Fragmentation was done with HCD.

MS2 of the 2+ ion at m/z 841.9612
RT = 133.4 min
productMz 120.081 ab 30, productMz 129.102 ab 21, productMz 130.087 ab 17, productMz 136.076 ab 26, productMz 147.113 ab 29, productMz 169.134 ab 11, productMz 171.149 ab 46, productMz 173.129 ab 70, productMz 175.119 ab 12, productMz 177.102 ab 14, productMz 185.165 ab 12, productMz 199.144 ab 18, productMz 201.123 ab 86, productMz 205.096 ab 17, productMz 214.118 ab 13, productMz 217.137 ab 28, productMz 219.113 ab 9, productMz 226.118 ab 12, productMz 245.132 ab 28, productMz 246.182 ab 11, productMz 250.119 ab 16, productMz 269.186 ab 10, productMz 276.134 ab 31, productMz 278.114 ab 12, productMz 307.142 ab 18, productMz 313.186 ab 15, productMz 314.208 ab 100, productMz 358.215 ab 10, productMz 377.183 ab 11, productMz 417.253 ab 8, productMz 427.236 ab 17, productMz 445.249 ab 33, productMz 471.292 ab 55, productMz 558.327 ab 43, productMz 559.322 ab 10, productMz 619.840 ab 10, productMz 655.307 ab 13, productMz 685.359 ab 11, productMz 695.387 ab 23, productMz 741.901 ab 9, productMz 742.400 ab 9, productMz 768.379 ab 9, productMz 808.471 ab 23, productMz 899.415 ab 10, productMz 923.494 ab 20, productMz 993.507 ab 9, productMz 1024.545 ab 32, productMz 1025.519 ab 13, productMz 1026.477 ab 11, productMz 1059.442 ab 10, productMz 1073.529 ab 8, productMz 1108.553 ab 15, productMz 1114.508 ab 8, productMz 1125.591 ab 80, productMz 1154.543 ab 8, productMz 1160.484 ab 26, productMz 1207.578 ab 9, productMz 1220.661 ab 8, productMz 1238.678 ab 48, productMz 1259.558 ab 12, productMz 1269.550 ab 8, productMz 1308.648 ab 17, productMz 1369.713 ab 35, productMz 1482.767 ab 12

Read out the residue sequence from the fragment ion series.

Precursor record: m/z 841.9612 | charge 2+ | neutral mass 1681.908 Da.

y series read C-terminus first; origin at water plus a proton (19.018):
y1 147.113: +128.095 = K
y2 246.182: +99.069 = V
y4 471.292: +225.110 = maybe P + Q; order not shown
y6 695.387: +224.095 = maybe H + S; order not shown
y7 808.471: +113.084 = L/I
y8 923.494: +115.023 = D
y9 1024.545: +101.051 = T
y11 1238.678: +214.133 = maybe L/I + T; order not shown
y12 1369.713: +131.035 = M
Intact peptide (MH+) less the final y ion: 313.20 = residues left unassigned

Start at 1.007 (a proton) and follow the b series from the N-terminus:
b2 201.123: +200.116 = maybe L/I + S, or T + V; order not shown
b3 314.208: +113.085 = L/I
b4 445.249: +131.041 = M
b5 558.327: +113.078 = L/I
b 1125.591: +567.264 = residues left unassigned

From b 558.327, y 1024.545 and the neutral mass: 101.05 = T
From b 1125.591, y 695.387 and the neutral mass: 137.06 = H
From b 1125.591, y 471.292 and the neutral mass: 87.04 = S

So far the sequence reads [gap 200.116]LMLTTDLHS[gap 225.110]VK, with masses in place of the unread parts. L stands for leucine or isoleucine, which have the same mass.

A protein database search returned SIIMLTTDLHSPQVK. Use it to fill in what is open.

Gap 200.116 -> SI (200.116)
Gap 225.110 -> PQ (225.111)
The whole peptide comes to 1681.907 Da, against 1681.908 measured.

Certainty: 0.99
Peak labels: y1-H2O (129.102), y1-NH3 (130.087), y1 (147.113), a2 (173.129), b2 (201.123), internal IM-CO (217.137), internal PQ (226.118), internal IM (245.132), y2 (246.182), b3 (314.208), internal IIM (358.215), a4 (417.253), b4-H2O (427.236), b4 (445.249), y4 (471.292), b5 (558.327), y11^2 (619.840), y12^2 (685.359), y6 (695.387), y13^2 (741.901), y13^2 M+1 (742.400), y7 (808.471), y8 (923.494), y9 (1024.545), y10-NH3 (1108.553), b10 (1125.591), y11-H2O (1220.661), y11 (1238.678), y12 (1369.713)